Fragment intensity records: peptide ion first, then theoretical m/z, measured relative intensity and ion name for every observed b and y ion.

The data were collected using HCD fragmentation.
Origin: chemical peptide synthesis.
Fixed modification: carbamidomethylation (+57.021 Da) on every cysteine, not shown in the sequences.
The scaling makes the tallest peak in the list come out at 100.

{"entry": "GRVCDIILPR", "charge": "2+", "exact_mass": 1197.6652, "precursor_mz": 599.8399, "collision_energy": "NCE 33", "mzs": [175.119, 214.130, 272.172, 385.256, 498.340, 588.256, 611.424, 701.340, 726.451, 814.424, 886.482, 927.508, 1024.561], "intensities": [100, 5, 27, 13, 12, 68, 70, 18, 16, 32, 34, 34, 13], "ion": ["y1", "b2", "y2", "y3", "y4", "b5", "y5", "b6", "y6", "b7", "y7", "b8", "b9"]}

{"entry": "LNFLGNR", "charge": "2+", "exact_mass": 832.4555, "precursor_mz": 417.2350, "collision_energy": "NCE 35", "mzs": [175.119, 228.134, 289.162, 346.183, 375.203, 459.267, 606.336, 720.379], "intensities": [41, 58, 5, 88, 17, 58, 100, 52], "ion": ["y1", "b2", "y2", "y3", "b3", "y4", "y5", "y6"]}

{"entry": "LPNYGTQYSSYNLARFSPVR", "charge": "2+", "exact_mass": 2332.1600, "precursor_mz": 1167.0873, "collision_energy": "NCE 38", "mzs": [175.119, 211.144, 325.187, 371.240, 458.272, 488.250, 605.341, 923.466, 1004.997, 1062.019, 1110.545], "intensities": [100, 27, 24, 31, 19, 6, 29, 7, 15, 7, 42], "ion": ["y1", "b2", "b3", "y3", "y4", "b4", "y5", "y16++", "y17++", "y18++", "y19++"]}

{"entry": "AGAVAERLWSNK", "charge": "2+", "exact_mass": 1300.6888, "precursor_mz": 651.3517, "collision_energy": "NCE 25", "mzs": [129.066, 147.113, 200.103, 261.156, 299.171, 348.188, 502.270, 534.267, 551.804, 615.833, 768.436, 803.452, 932.495, 954.516, 1003.532, 1041.548, 1155.591], "intensities": [57, 82, 43, 37, 14, 67, 13, 20, 16, 20, 41, 16, 20, 100, 63, 38, 47], "ion": ["b2", "y1", "b3", "y2", "b4", "y3", "y8++", "y4", "y9++", "y11++", "b8", "y6", "y7", "b9", "y8", "b10", "b11"]}

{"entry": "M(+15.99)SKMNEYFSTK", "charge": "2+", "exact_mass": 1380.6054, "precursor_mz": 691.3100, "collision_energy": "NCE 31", "mzs": [147.113, 235.075, 248.160, 335.193, 363.170, 482.261, 494.210, 574.276, 617.792, 645.324, 737.296, 774.367, 888.410, 900.359, 1019.450], "intensities": [45, 22, 51, 71, 13, 35, 14, 49, 17, 29, 22, 19, 65, 28, 100], "ion": ["y1", "b2", "y2", "y3", "b3", "y4", "b4", "y9++", "y10++", "y5", "b6", "y6", "y7", "b7", "y8"]}

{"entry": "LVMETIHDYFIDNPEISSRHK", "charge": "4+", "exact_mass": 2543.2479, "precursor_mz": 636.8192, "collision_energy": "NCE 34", "mzs": [147.113, 213.160, 284.172, 344.200, 364.214, 428.735, 477.262, 527.305, 534.283, 591.797, 614.337, 619.967, 648.339, 691.345, 721.873, 727.421, 734.359, 778.039, 803.405, 824.433, 856.464, 860.918, 909.424, 929.448, 939.460, 953.516, 985.990, 1009.482, 1036.513, 1067.559, 1101.035, 1102.524, 1166.555, 1182.586, 1249.592, 1295.670], "intensities": [24, 79, 7, 3, 10, 6, 92, 18, 24, 10, 100, 11, 8, 6, 5, 84, 8, 20, 11, 3, 40, 14, 7, 24, 8, 73, 4, 7, 8, 16, 3, 7, 4, 18, 3, 3], "ion": ["y1", "b2", "y2", "b3", "y6++", "y7++", "y8++", "y4", "y9++", "y10++", "y5", "y15+++", "y11++", "y17+++", "y12++", "y6", "y18+++", "y19+++", "y13++", "b7", "y7", "y14++", "b15++", "y15++", "b8", "y8", "y16++", "b17++", "y17++", "y9", "y18++", "b9", "y19++", "y10", "b10", "y11"]}

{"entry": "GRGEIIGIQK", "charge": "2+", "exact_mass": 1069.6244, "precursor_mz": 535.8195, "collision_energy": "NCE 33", "mzs": [147.113, 214.130, 275.171, 342.195, 388.255, 398.737, 400.194, 445.277, 513.278, 558.361, 626.362, 683.383, 796.468, 857.509, 924.526], "intensities": [33, 5, 21, 4, 4, 4, 10, 14, 15, 6, 26, 100, 82, 8, 35], "ion": ["y1", "b2", "y2", "b7++", "y3", "b8++", "b4", "y4", "b5", "y5", "b6", "b7", "b8", "y8", "b9"]}

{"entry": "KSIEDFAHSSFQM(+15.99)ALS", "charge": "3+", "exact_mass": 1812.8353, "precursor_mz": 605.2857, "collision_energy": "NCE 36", "mzs": [106.050, 110.071, 216.134, 219.134, 329.218, 458.261, 464.730, 508.246, 551.762, 573.288, 625.296, 689.325, 720.356, 762.843, 791.393, 798.362, 799.365, 928.452, 1015.484, 1102.516, 1249.585], "intensities": [23, 35, 6, 23, 3, 4, 5, 5, 22, 8, 52, 100, 4, 38, 5, 17, 6, 6, 2, 1, 3], "ion": ["y1", "H immonium", "b2", "y2", "b3", "b4", "b8++", "b9++", "b10++", "b5", "b11++", "b12++", "b6", "b13++", "b7", "b14++", "y7", "b8", "b9", "b10", "b11"]}

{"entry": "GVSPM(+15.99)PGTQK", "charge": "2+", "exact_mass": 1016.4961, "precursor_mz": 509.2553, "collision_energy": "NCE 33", "mzs": [147.113, 157.097, 244.129, 275.171, 339.168, 387.694, 431.210, 433.241, 530.293, 677.329, 774.381, 861.413], "intensities": [21, 36, 10, 6, 11, 67, 18, 5, 100, 14, 28, 18], "ion": ["y1", "b2", "b3", "y2", "y6++", "y7++", "y8++", "y4", "y5", "y6", "y7", "y8"]}

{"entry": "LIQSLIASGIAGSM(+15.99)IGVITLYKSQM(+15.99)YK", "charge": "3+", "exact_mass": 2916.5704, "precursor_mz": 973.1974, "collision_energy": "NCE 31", "mzs": [147.113, 227.175, 310.176, 355.234, 442.266, 555.350, 668.434, 800.397, 925.973, 961.492, 963.460, 1046.544, 1090.061, 1125.579, 1177.592, 1182.121, 1290.676, 1446.766], "intensities": [13, 52, 14, 39, 49, 23, 18, 23, 42, 68, 53, 51, 51, 100, 47, 57, 63, 73], "ion": ["y1", "b2", "y2", "b3", "b4", "b5", "b6", "y6", "y16++", "y17++", "y7", "y19++", "y20++", "y21++", "y9", "y22++", "y10", "y12"]}

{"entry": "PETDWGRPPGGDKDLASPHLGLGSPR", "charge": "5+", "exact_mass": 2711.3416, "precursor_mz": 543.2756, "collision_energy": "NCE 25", "mzs": [175.119, 227.103, 265.158, 272.172, 328.150, 350.211, 359.204, 416.225, 418.741, 421.693, 443.177, 465.221, 467.267, 483.272, 503.564, 510.783, 529.309, 541.258, 546.301, 547.257, 564.937, 586.331, 593.948, 602.844, 624.331, 626.299, 633.281, 660.357, 671.985, 695.371, 697.328, 699.415, 728.687, 754.842, 757.398, 795.740], "intensities": [2, 38, 3, 4, 7, 19, 3, 39, 12, 14, 28, 3, 19, 14, 37, 15, 16, 24, 46, 26, 5, 100, 13, 29, 8, 25, 22, 37, 56, 9, 14, 32, 4, 6, 10, 6], "ion": ["y1", "b2", "y5++", "y2", "b3", "y7++", "y3", "y4", "y8++", "b7++", "b4", "b13+++", "y9++", "y14+++", "b14+++", "y10++", "y5", "b15+++", "y11++", "b10++", "b16+++", "y6", "b17+++", "y12++", "y19+++", "b18+++", "b12++", "y13++", "b19+++", "y21+++", "b13++", "y7", "b21+++", "b14++", "y22+++", "y23+++"]}

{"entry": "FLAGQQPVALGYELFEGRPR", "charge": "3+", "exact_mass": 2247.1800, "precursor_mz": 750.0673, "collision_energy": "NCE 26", "mzs": [175.119, 243.151, 261.160, 272.172, 307.672, 332.197, 389.218, 437.748, 485.294, 517.277, 612.312, 614.337, 645.336, 668.854, 704.373, 753.907, 761.405, 802.433, 866.462, 874.489, 930.492, 959.003, 994.521, 1051.063, 1223.617], "intensities": [1, 1, 67, 1, 1, 17, 4, 1, 2, 8, 4, 1, 9, 3, 5, 3, 1, 100, 34, 1, 9, 40, 81, 2, 1], "ion": ["y1", "y4++", "b2", "y2", "y5++", "b3", "b4", "y7++", "y4", "b5", "y10++", "y5", "b6", "y11++", "y12++", "y13++", "y6", "y14++", "y15++", "y7", "y16++", "y17++", "y18++", "y19++", "y10"]}